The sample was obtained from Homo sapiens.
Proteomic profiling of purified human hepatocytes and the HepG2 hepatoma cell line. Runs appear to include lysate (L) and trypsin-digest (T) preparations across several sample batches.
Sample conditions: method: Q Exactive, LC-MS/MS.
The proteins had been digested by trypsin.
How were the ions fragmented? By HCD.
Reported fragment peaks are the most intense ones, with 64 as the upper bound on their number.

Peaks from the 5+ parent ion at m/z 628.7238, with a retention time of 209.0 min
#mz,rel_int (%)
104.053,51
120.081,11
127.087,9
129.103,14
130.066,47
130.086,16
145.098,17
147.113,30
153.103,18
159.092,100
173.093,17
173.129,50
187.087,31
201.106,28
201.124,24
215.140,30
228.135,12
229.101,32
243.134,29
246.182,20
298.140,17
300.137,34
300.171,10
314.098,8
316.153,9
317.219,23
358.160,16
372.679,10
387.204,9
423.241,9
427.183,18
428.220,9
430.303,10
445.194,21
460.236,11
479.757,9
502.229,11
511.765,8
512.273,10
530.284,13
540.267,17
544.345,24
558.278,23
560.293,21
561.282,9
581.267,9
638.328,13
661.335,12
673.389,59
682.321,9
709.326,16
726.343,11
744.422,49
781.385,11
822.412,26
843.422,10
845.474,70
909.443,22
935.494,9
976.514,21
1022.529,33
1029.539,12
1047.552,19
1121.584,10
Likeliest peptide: LEDSLWVSLTDQHVQLPMAMTAENLAVK
Assignment confidence: near certain
Elemental formula: C138H223N35O44S2
Theoretical neutral mass: 3138.5730 Da
Mass error: +3.1 ppm
Observed mass: 3138.583 Da
Order taken from the database: L1-E2, W6-V7, S8-L16, P17-M18
Labelled peaks:
immonium M	104.053
y1-H2O	129.103
y1-NH3	130.086
TA-CO internal	145.098
y1	147.113
immonium W	159.092
TA internal	173.093
SL-CO internal	173.129
PM-CO internal	201.106
SL internal	201.124
a2	215.140
VQ internal	228.135
PM internal	229.101
b2	243.134
y2	246.182
DSL-H2O internal	298.140
PMA internal	300.137
LW internal	300.171
DSL internal	316.153
y3	317.219
b3	358.160
SLW internal	387.204
y8^2+	423.241
b4-H2O	427.183
y4	430.303
b4	445.194
y9-H2O^2+	479.757
DSLW internal	502.229
a5	530.284
b5-H2O	540.267
y5	544.345
b5	558.278
y12^2+	638.328
y6	673.389
b6-H2O	726.343
y7	744.422
b7	843.422
y8	845.474
y9	976.514
y10-H2O	1029.539
y10	1047.552